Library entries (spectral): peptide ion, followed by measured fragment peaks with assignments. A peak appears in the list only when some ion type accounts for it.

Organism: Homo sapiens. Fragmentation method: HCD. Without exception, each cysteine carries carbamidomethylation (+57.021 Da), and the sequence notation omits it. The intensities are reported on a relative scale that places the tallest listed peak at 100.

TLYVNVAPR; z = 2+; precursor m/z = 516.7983
818.454;100 = y7
187.145;86 = a2
556.322;59 = y5
655.390;51 = y6
215.140;34 = b2
136.076;28 = imm. Y
235.145;17 = int YV-28
343.210;16 = y3
442.279;11 = y4
378.203;11 = b3
272.172;9 = y2
255.146;8 = y2-17
175.120;6 = y1
263.140;6 = int YV
377.183;5 = int YVN
539.296;4 = y5-17
214.119;3 = int VN
574.293;3 = b5-17
197.129;3 = b2-18
326.183;3 = y3-17
249.161;2 = int LY-28
277.155;2 = int LY
801.431;2 = y7-17
931.537;2 = y8
476.251;2 = int YVNV
Probability: 0.99

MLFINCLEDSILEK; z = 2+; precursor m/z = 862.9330
245.132;100 = b2
1220.586;85 = y10
392.198;72 = b3
217.137;68 = a2
120.081;56 = imm. F
1106.542;35 = y9
1333.671;34 = y11
833.421;30 = y7
946.502;28 = y8
233.164;26 = int LF-28
704.383;14 = y6
147.113;12 = y1
1480.725;12 = y12
261.159;10 = int LF
389.238;10 = y3
589.357;9 = y5
275.081;7 = int NC
129.103;6 = y1-18
Probability: 0.99